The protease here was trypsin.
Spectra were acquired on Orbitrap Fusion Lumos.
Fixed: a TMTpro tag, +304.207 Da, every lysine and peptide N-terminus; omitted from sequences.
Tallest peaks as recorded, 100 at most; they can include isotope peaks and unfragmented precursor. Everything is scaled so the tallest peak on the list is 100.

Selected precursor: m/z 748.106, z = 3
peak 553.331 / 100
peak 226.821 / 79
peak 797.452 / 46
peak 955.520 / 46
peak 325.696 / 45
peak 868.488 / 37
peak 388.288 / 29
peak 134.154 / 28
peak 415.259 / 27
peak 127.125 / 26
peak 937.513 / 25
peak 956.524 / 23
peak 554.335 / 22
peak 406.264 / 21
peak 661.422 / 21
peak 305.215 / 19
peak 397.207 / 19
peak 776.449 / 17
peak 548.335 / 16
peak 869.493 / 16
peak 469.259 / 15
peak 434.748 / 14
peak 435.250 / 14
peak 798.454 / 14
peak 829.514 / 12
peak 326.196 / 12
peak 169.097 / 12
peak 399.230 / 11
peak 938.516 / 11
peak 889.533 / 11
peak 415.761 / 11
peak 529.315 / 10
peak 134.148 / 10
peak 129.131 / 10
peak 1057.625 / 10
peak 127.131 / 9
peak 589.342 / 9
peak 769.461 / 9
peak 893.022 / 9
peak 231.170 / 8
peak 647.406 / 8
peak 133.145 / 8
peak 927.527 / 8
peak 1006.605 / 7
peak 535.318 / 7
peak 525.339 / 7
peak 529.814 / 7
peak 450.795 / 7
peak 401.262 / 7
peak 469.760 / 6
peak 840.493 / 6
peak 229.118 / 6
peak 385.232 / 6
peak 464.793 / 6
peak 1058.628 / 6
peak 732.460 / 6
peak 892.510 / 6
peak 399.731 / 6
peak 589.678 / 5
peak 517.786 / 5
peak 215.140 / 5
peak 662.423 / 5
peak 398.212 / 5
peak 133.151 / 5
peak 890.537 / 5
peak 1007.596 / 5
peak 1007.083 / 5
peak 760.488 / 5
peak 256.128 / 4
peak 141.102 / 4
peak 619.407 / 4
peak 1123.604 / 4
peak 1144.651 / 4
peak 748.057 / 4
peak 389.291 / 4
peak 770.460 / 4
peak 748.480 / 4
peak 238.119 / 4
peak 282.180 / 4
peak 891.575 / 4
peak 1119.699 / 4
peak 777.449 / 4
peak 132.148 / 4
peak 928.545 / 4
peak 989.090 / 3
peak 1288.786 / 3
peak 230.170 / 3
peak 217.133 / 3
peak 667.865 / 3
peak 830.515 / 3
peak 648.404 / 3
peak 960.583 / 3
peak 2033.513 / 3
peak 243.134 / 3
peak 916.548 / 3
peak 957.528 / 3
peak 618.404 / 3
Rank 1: TFPFASPALDKVEIV
Est. probability: 75%
Not ruled out: TFPFASPALDKVELV (25%)
The sequence fits with Ile and with Leu.
Observed mass: 2241.296 Da
Peak annotations, assuming the first:
127.13 → reporter
127.13 → reporter
129.13 → reporter
132.15 → reporter
133.15 → reporter
133.15 → reporter
134.15 → reporter
134.15 → reporter
231.17 → y2
238.12 → ASP-H2O internal
256.13 → ASP internal
282.18 → PAL internal
305.22 → intact tag
397.21 → PALD internal
398.21 → PALD internal iso1
406.26 → b1
525.34 → a2
535.32 → b2-H2O
553.33 → b2
554.34 → b2 iso1
647.41 → DKV internal
648.40 → DKV internal iso1
661.42 → LDK internal
662.42 → LDK internal iso1
732.46 → ALDK internal
760.49 → LDKV internal
769.46 → a4
770.46 → a4 iso1
776.45 → DKVE internal
777.45 → DKVE internal iso1
797.45 → b4
798.45 → b4 iso1
829.51 → PALDK internal
830.52 → PALDK internal iso1
840.49 → a5
868.49 → b5
869.49 → b5 iso1
891.58 → y5
892.51 → b11++
927.53 → a6
937.51 → b6-H2O
938.52 → b6-H2O iso1
955.52 → b6
956.52 → b6 iso1
957.53 → b6 iso2
1006.61 → y6
1119.70 → y7
1123.60 → b8